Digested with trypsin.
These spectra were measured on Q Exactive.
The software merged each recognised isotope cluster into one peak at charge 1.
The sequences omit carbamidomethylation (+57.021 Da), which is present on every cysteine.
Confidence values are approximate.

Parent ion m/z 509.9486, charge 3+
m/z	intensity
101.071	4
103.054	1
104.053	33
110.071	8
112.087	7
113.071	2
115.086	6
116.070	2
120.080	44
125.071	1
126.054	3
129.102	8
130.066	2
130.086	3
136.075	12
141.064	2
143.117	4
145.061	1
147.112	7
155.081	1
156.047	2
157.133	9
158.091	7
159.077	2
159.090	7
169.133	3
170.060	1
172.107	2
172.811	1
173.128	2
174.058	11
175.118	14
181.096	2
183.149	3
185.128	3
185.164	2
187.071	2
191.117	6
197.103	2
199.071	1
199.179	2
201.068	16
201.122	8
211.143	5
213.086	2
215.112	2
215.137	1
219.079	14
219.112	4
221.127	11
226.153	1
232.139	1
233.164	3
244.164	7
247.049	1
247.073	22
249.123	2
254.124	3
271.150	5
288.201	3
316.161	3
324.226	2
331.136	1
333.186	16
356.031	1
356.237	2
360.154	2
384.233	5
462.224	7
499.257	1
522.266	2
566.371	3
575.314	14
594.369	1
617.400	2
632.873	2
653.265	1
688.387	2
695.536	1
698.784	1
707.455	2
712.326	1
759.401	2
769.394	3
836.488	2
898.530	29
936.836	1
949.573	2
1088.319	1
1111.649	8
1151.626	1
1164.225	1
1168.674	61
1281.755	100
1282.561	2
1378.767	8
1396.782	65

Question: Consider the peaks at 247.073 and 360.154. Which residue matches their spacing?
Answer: The two peaks differ by 113.081; this matches leucine or isoleucine (L/I), residue mass 113.084.

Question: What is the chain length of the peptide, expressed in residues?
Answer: Number of residues: 14.

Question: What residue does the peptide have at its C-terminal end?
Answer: The residue is arginine (R).

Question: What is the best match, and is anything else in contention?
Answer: MDLGGRPLILETGR - 99%

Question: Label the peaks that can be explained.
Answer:
m/z 104.053: imm. M
m/z 112.087: imm. R-NH3
m/z 141.064: int TG-H2O
m/z 158.091: y1-NH3
m/z 159.077: int TG
m/z 175.118: y1
m/z 183.149: int PL-CO
m/z 211.143: int PL
m/z 215.112: y2-NH3
m/z 219.079: a2
m/z 232.139: y2
m/z 247.073: b2
m/z 271.150: int GGR
m/z 316.161: y3-NH3
m/z 324.226: int PLI
m/z 333.186: y3
m/z 360.154: b3
m/z 384.233: int LGGR
m/z 462.224: y4
m/z 575.314: y5
m/z 632.873: y12-NH3++
m/z 898.530: y8
m/z 1111.649: y10
m/z 1168.674: y11
m/z 1281.755: y12
m/z 1378.767: y13-H2O
m/z 1396.782: y13

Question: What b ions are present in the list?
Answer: b2 and b3.

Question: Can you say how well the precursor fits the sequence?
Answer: The expected m/z is 509.9486, making the error 0.0 ppm.

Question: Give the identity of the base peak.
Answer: The signal at m/z 1281.755 is annotated y12: the last 12 residues (LGGRPLILETGR), charge 1+.